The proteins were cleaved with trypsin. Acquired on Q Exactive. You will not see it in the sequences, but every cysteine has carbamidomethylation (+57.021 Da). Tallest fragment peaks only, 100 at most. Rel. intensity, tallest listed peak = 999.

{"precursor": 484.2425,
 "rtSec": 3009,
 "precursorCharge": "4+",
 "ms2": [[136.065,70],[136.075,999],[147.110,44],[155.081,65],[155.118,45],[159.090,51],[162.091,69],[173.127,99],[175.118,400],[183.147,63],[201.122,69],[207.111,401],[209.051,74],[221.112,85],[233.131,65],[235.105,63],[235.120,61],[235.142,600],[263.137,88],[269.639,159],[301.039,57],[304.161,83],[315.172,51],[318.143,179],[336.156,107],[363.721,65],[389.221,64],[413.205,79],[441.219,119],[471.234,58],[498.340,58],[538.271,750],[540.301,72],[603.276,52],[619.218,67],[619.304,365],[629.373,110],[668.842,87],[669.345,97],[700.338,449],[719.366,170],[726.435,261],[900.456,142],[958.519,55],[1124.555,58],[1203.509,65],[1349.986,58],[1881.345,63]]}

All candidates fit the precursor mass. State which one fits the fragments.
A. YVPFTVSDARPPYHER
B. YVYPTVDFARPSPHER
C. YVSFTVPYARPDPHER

Candidate C: YVSFTVPYARPDPHER. b and y ions matched in the spectrum: 5 for A, 8 for B and 11 for C.

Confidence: 0.99
Matched peaks: y1+ = 175.118, y2+ = 304.161, y3+ = 441.219, y3++ = 221.112, y4+ = 538.271, y4++ = 269.639, y10++ = 619.304, y10+++ = 413.205, y11++ = 668.842, y12++ = 719.366, b2+ = 263.137, y5-H2O++ = 318.143, a2+ = 235.142, internal TV-CO = 173.127, internal TV = 201.122, internal SF-CO = 207.111, internal SF = 235.105, internal PH = 235.120, internal SFT = 336.156, internal PYARPD = 700.338, imm Y = 136.075, y11++ 13C = 669.345